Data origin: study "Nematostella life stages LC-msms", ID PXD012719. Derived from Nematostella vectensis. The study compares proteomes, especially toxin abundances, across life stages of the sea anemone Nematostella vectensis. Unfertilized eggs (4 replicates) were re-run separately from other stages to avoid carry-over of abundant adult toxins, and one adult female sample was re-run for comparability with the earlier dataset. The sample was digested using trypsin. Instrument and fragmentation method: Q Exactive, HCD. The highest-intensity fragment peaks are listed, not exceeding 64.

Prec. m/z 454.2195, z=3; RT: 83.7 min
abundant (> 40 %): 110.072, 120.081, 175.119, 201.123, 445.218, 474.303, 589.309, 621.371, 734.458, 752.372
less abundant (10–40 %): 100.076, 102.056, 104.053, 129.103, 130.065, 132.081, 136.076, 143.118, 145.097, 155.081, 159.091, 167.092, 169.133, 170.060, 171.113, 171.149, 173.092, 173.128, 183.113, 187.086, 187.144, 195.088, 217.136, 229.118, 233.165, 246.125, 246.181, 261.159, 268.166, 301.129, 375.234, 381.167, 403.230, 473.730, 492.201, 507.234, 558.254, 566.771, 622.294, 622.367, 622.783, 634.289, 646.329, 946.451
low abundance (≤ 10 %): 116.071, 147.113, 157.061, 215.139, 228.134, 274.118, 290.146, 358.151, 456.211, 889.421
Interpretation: VEWGHYWIDR - 99%
Modified residues: none
Elemental formula: C65H85N17O16
Calculated monoisotopic mass: 1359.6360 Da
Precursor error: +0.5 ppm
Intensity explained: 50%
Bonds covered: 8 of 9
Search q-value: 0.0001
Protein's organism: Nematostella vectensis
Neutral mass: 1359.637 Da
Residues the ladder does not order: V1-E2
Annotation: 102.056 -> E immonium | 110.072 -> H immonium | 136.076 -> Y immonium | 159.091 -> W immonium | 167.092 -> GH-CO internal | 175.119 -> y1+ | 195.088 -> GH internal | 201.123 -> a2+ | 229.118 -> b2+ | 290.146 -> y2+ | 301.129 -> HY internal | 358.151 -> GHY internal | 381.167 -> WGH internal | 403.230 -> y3+ | 445.218 -> y6++ | 473.730 -> y7++ | 558.254 -> y8-NH3++ | 566.771 -> y8++ | 589.309 -> y4+ | 622.783 -> y9-NH3++ | 752.372 -> y5+ | 946.451 -> y7+
Apparently also in the isolation window: ATLFVLSR (2+, m/z 453.77): 173.092 -> b2+ | 375.234 -> y3+ | 474.303 -> y4+ | 621.371 -> y5+ | 734.458 -> y6+